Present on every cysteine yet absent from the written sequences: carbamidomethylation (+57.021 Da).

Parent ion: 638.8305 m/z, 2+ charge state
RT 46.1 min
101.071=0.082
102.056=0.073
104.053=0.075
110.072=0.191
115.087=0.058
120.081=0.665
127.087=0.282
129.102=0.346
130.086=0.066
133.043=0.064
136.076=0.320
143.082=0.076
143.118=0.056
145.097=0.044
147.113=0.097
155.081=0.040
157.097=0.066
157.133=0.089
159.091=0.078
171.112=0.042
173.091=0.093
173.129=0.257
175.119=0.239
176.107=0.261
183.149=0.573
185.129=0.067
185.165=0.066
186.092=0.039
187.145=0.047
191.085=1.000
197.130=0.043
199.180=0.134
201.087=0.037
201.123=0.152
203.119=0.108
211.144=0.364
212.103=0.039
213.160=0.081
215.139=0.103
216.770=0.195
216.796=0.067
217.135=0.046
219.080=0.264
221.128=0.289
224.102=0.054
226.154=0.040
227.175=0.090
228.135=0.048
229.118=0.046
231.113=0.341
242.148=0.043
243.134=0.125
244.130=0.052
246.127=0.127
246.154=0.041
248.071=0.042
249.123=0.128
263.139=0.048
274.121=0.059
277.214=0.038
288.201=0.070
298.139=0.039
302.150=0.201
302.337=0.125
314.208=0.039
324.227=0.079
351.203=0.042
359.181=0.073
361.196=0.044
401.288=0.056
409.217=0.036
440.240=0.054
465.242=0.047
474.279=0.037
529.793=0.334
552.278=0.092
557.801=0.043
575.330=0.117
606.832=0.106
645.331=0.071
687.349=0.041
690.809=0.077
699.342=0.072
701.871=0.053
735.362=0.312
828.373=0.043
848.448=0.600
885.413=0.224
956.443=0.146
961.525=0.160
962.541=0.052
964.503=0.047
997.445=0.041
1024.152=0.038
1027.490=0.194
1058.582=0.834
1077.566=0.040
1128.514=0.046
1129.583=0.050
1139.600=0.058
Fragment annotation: 104.053 -> M immonium | 133.043 -> C(cam) immonium | 155.081 -> b2-64 | 159.091 -> W immonium | 175.119 -> y1 | 191.085 -> a2 | 219.080 -> b2 | 324.227 -> PIL internal | 359.181 -> y5-18^2 | 361.196 -> y2 | 474.279 -> y3 | 529.793 -> y8^2 | 575.330 -> y4 | 606.832 -> parent-64^2 | 735.362 -> y5 | 848.448 -> y6 | 961.525 -> y7 | 1058.582 -> y8
Hits:
#1 M(ox)APILCTLWR [0.99]
Chemical formula: C57H93N15O14S2
Error: -0.3 ppm
Explained intensity: 33%
Cleavages seen: 8 of 9
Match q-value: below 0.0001
Species: Giardia duodenalis
Neutral mass: 1275.646 Da

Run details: Taxon: Giardia duodenalis assemblage B. Conditions of this sample: strain: WBC6; material: trophozoites; genotype: wild type (untransfected); medium: modified TYI-S-33. The peptides result from digestion with trypsin. Fragment spectra were generated by HCD and measured on Q Exactive HF.